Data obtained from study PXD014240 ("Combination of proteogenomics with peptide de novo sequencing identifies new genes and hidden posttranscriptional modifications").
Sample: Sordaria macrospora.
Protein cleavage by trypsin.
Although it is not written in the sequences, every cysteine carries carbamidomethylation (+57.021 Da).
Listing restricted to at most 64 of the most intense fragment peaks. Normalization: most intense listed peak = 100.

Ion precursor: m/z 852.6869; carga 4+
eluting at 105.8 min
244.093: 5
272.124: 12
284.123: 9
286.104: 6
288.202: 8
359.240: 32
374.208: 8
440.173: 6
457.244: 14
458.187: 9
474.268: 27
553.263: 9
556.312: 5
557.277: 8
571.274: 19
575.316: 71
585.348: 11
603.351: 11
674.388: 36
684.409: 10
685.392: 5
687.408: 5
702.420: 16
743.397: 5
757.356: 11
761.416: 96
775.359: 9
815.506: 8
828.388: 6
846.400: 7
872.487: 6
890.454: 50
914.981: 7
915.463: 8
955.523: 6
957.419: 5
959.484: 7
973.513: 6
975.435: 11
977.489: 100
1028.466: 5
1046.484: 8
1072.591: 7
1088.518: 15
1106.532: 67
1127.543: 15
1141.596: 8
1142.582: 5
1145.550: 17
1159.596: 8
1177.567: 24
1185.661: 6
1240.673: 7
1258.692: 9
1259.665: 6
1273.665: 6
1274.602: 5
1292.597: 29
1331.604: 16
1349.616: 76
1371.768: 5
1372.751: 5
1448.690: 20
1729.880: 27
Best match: ATESSIWAEAVKPYLTVIVGDAESESVTDALR (0.99)
Calculated mass: 3406.7144 Da | Error: +1.2 ppm | Matched intensity: 83% | Bond coverage: 18 of 31 | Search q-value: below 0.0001 | Species: Sordaria macrospora | Residues the ladder does not order: A1-W7, K12-I18, L31-R32
Peak labels: int GDA (244.093), int AEA (272.124), b3-18 (284.123), y2 (288.202), y3 (359.240), int PYL (374.208), y4-17 (457.244), b5-18 (458.187), y4 (474.268), b6-18 (571.274), y5 (575.316), y6 (674.388), int PYLTVI (687.408), y7-18 (743.397), b7-18 (757.356), y7 (761.416), b7 (775.359), b8-18 (828.388), b8 (846.400), y8 (890.454), b17-18^2 (914.981), b17-17^2 (915.463), b9-18 (957.419), y9-18 (959.484), b9 (975.435), y9 (977.489), b10-18 (1028.466), b10 (1046.484), y10-18 (1088.518), y10 (1106.532), b11-18 (1127.543), b22-18^2 (1142.582), b11 (1145.550), y11 (1177.567), y12-18 (1274.602), y12 (1292.597), y13-18 (1331.604), y13 (1349.616), y14 (1448.690), b16-18 (1729.880)